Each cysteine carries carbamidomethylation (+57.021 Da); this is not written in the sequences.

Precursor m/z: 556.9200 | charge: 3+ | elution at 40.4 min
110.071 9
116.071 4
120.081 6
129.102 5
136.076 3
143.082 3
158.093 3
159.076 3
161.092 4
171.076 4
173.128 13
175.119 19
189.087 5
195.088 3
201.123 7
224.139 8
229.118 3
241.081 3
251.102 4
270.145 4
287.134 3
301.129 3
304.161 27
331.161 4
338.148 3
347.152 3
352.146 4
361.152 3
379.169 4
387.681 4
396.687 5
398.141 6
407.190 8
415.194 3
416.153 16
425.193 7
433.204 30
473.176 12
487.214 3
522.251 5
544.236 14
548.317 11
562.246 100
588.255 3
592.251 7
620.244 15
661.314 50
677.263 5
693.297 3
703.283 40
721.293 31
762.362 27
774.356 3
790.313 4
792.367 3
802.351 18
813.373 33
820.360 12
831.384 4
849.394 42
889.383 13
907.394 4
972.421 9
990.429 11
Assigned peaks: y1 (175.119), y2 (304.161), y3 (433.204), y4 (562.246), y5 (661.314), y5 2+ (331.161), y6 (762.362), y7 (849.394), b3 (416.153), b4 (473.176), b5 (620.244), b6 (721.293), b6 2+ (361.152), b7 (820.360), b8 (907.394), y1-NH3 (158.093), y2-NH3 (287.134), y3-H2O (415.194), y4-H2O (544.236), y7-H2O (831.384), b3-H2O (398.141), b6-H2O (703.283), b6-H2O 2+ (352.146), b7-H2O (802.351), b8-H2O (889.383), b9-H2O (990.429), a2 (251.102), a5 (592.251), a6 (693.297), a7 (792.367), int(ST-CO) (161.092), int(ST-H2O) (171.076), int(TV-CO) (173.128), int(ST) (189.087), int(HG) (195.088), int(TV) (201.123), int(VE) (229.118), int(YH) (301.129), imm H (110.071), imm F (120.081), imm Y (136.076)
First choice: DYHGFTVSTVEEER [99%]
Modifications: none
Monoisotopic mass: 1667.7427 Da
Mass error: -2.7 ppm
Bonds covered: 11 of 13
Order taken from the database: D1-H3

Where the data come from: Organism(s): Homo sapiens. The data were collected using HCD fragmentation.